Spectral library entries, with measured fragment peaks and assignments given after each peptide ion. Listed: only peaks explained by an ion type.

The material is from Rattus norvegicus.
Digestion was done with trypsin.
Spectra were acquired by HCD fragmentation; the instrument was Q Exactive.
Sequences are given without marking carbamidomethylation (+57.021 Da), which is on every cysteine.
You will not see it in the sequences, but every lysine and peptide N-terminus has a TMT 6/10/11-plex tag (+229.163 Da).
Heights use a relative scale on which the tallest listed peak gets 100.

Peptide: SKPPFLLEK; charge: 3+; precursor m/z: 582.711
120.081 14 imm. F
230.170 100 tag ion
337.733 52 b2^2
376.275 38 y1
505.317 42 y2
508.320 70 b5^2
536.836 9 y7^2
537.335 11 y7^2 isotope
564.862 40 b6^2
618.402 48 y3
621.405 27 b7^2
674.456 10 b2
685.924 11 b8^2
731.485 33 y4
975.599 12 y6
1072.663 48 y7
Probability: 99%

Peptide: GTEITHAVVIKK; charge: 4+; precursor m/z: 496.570
110.072 100 imm. H
209.103 13 HA internal
230.170 30 tag ion
239.114 5 TH internal
376.276 20 y1
388.239 7 b2
418.287 6 y7^3
418.621 7 y7^3 isotope
423.813 9 y3^2
425.734 4 b6-H2O^2
434.741 8 b6^2
470.256 6 b7^2
473.347 27 y4^2
489.288 9 a3
517.282 44 b3
522.881 29 y5^2
523.383 29 y5^2 isotope
558.399 39 y6^2
558.900 41 y6^2 isotope
602.369 5 a4
626.929 7 y7^2
627.430 10 y7^2 isotope
630.365 24 b4
703.416 4 a5
713.401 14 b5-H2O
731.413 25 b5
Probability: 99%

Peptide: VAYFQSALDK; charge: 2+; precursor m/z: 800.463
120.081 5 imm. F
136.076 3 imm. Y
230.170 100 tag ion
301.244 30 a1
329.238 40 b1
372.281 7 a2
376.276 67 y1
400.276 46 b2
491.303 17 y2
535.344 12 a3
563.339 33 b3
604.386 12 y3
675.423 10 y4
682.412 6 a4
710.407 15 b4
762.455 19 y5
791.951 3 precursor-NH3^2
810.470 4 a5
838.466 13 b5
873.486 4 y6-NH3
890.514 9 y6
925.496 10 b6
968.543 3 a7
978.523 4 b7-H2O
996.535 10 b7
1037.583 14 y7
1109.619 5 b8
1200.645 8 y8
1224.645 16 b9
1271.682 15 y9
Probability: 99%

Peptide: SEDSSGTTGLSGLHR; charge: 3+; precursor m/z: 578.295
110.071 45 imm. H
141.066 9 GT-H2O internal
159.076 15 GT internal
175.119 68 y1
230.170 27 tag ion
295.151 19 y2-NH3
312.178 19 y2
446.244 29 b2
482.284 37 y4
561.271 65 b3
569.315 100 y5
630.293 18 b4-H2O
648.303 41 b4
682.398 22 y6
707.341 13 a5
735.334 31 b5
739.420 56 y7
792.357 44 b6
840.468 22 y8
875.392 15 b7-H2O
876.396 16 b7-H2O isotope
893.406 11 b7
1051.471 14 b9
Probability: 99%

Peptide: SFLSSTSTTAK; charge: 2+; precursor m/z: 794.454
230.170 100 tag ion
289.208 13 a1
317.202 41 b1
376.275 51 y1
436.275 21 a2
447.313 19 y2
464.270 47 b2
548.362 14 y3
577.355 36 b3
649.409 13 y4
664.386 17 b4
733.409 5 b5-H2O
736.440 16 y5
751.418 12 b5
785.446 15 precursor-H2O^2
837.490 17 y6
852.465 16 b6
921.487 5 b7-H2O
924.516 17 y7
939.498 8 b7
1011.551 34 y8
1022.535 4 b8-H2O
1124.633 10 y9
1141.592 11 b9
1271.700 10 y10
Probability: 99%

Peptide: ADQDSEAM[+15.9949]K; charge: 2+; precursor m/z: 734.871
230.170 22 tag ion
273.212 9 a1
301.207 6 b1
376.275 6 y1
416.234 15 b2
459.310 2 y2-CH4SO
530.349 6 y3-CH4SO
544.292 4 b3
659.320 12 b4
702.871 100 precursor-CH4SO^2
746.356 2 b5
746.421 8 y5-CH4SO
847.395 6 a6
875.393 8 b6
946.429 7 b7
989.505 4 y7-CH4SO
1029.462 4 b8-CH4SO
1104.535 3 y8-CH4SO
Probability: 99%